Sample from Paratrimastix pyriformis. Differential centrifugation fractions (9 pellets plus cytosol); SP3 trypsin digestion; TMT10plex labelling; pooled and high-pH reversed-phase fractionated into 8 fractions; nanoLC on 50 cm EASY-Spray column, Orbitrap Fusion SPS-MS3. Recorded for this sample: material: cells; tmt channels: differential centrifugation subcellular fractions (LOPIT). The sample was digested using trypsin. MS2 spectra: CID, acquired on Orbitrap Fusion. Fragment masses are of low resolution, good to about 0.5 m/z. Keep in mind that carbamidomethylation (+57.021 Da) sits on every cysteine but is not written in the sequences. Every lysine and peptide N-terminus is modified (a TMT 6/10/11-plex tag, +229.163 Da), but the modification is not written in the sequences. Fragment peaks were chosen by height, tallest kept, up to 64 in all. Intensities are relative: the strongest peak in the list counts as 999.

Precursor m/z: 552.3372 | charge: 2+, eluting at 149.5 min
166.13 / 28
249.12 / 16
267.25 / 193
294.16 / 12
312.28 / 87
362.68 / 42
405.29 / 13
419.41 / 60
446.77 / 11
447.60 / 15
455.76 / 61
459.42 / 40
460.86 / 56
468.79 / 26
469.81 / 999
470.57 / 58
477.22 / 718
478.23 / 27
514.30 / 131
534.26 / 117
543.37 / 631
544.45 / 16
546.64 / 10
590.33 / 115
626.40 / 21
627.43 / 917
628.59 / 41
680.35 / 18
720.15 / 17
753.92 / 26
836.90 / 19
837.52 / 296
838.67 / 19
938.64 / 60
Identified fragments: y1 +F = 166.13, y2 +T = 267.25, y4 +PL = 477.22, y5 +L = 590.33, b3 +QGV = 514.30, b4 +L = 627.43, b6 +PL = 837.52, b7 +T = 938.64, precursor-H2O(2+) = 543.37, y4+i = 478.23, b4+i = 628.59, b6+i = 838.67
Assignment: QGVLPLTF
Match confidence: 0.98
Chemical formula: C50[13C]4H87N10[15N]O13 | Share of listed intensity explained: 65% | Bond coverage: 4 of 7 | Measured neutral mass: 1102.660 Da | Peptide ends: one end was not made by the enzyme | Order taken from the database: Q1-V3, P5-L6